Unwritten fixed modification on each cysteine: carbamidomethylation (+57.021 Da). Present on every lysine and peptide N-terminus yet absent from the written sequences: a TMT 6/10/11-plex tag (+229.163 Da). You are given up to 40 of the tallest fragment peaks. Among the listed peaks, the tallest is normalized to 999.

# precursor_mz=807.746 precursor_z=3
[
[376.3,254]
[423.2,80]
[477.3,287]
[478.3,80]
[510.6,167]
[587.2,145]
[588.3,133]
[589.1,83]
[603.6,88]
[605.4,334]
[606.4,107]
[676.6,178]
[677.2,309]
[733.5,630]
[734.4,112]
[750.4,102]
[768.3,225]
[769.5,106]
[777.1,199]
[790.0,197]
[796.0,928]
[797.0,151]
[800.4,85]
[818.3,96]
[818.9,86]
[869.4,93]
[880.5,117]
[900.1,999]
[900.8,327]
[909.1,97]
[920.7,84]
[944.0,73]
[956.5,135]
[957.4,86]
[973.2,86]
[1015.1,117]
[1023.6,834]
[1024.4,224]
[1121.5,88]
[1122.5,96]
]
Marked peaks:
376.3 → y1 +K
477.3 → y2 +T
605.4 → y3 +Q
869.4 → y5 +TY
956.5 → y6 +S
677.2 → b10²⁺
733.5 → b11²⁺ +L
777.1 → b12²⁺ +S
973.2 → b15²⁺ +TYQ
1023.6 → b16²⁺ +T
900.1 → b14-H2O²⁺
478.3 → y2 isotope
606.4 → y3 isotope
957.4 → y6 isotope
Proposed peptide: CPTTCGIADFLSTYQTK (confidence 0.90)
Share of listed intensity explained: 51%
Bonds covered: 6 of 16
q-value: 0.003
Source protein: Fibrinogen gamma chain (FGG, P02679)
Residues: 45-61
Peptide ends: one end was not made by the enzyme
Stretches of unproven order: C1-F10, T13-Y14

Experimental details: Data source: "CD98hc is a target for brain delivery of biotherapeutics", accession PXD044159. The biological source of the sample is Homo sapiens. The sample was digested using trypsin. The instrument was Orbitrap Fusion, and the fragmentation method was CID. Fragments were measured at unit resolution, so match them within 0.5 m/z.